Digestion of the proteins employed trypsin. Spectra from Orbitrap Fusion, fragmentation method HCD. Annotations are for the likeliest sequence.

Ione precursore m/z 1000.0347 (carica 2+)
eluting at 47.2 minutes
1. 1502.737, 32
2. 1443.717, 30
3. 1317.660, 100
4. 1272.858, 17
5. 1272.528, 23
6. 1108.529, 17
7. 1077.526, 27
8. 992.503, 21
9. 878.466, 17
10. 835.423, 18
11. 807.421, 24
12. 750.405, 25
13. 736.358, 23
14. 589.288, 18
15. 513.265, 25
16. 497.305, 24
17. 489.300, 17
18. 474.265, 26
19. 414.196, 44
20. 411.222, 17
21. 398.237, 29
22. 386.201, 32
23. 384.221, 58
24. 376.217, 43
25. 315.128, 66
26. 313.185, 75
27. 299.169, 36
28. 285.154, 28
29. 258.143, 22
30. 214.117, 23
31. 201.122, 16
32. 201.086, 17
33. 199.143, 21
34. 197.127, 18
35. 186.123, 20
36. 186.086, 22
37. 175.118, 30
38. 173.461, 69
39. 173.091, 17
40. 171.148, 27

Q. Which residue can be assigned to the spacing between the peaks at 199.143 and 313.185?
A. The observed gap, 114.042, agrees with the residue mass of asparagine (N), 114.043.

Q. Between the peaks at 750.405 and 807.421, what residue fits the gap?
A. Delta = 57.016; match: glycine (G) (residue mass 57.021).

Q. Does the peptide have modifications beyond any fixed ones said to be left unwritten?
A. None to report.

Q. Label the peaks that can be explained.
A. 411.22 -> y3+, 750.41 -> y6+, 807.42 -> y7+, 992.50 -> y9+, 1317.66 -> y12+, 1502.74 -> y14+, 199.14 -> b2+, 313.19 -> b3+, 384.22 -> b4+, 497.31 -> b5+, 835.42 -> y16-NH3++, 171.15 -> a2+, 285.15 -> int VNA, 299.17 -> int NAL, 398.24 -> int VNAL, 414.20 -> int IDGQ

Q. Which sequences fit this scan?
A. VVNALGQPIDGQGPIEYTK
How sure: 0.99
Next best: none

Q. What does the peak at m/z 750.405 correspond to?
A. m/z 750.405 is identified as y6+, representing the last 6 residues (PIEYTK), charge 1+.

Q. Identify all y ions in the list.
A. y3, y6, y7, y9, y12 and y14.